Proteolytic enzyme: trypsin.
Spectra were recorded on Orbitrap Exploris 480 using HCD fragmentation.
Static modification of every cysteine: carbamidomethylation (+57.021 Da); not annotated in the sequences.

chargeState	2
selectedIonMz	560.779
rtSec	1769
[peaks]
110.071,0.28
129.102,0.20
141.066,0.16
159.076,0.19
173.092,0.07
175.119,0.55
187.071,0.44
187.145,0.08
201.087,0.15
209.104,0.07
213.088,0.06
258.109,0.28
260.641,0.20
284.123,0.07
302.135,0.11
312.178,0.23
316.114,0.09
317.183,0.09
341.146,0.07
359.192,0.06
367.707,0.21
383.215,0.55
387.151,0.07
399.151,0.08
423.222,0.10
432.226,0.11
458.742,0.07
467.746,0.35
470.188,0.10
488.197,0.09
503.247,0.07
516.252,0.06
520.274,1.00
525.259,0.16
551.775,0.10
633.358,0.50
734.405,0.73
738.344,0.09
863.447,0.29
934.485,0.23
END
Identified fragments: y1 at 175.119, y2 at 312.178, y3 at 383.215, y4 at 520.274, y5 at 633.358, y5²⁺ at 317.183, y6 at 734.405, y6²⁺ at 367.707, y7 at 863.447, y7²⁺ at 432.226, y8 at 934.485, y8²⁺ at 467.746, y9²⁺ at 525.259, b2 at 187.071, b3 at 258.109, b4 at 387.151, b5 at 488.197, b7 at 738.344, y4-NH3 at 503.247, y6-NH3²⁺ at 359.192, y7-H2O²⁺ at 423.222, y8-H2O²⁺ at 458.742, y9-H2O²⁺ at 516.252, b5-H2O at 470.188, a2 at 159.076, p-H2O²⁺ at 551.775, int. AE-CO at 173.092, int. AE at 201.087, int. HA at 209.104, int. AET-H2O at 284.123, int. AET at 302.135, int. DAE at 316.114, imm H at 110.071
Possible sequences:
1. ADAETLHAHR	very high, 99%
Formula: C46H73N17O16 | Calculated mass: 1119.5421 Da | Explained intensity: 90% | Neutral mass: 1119.543 Da | Cleavage: one end was not made by the enzyme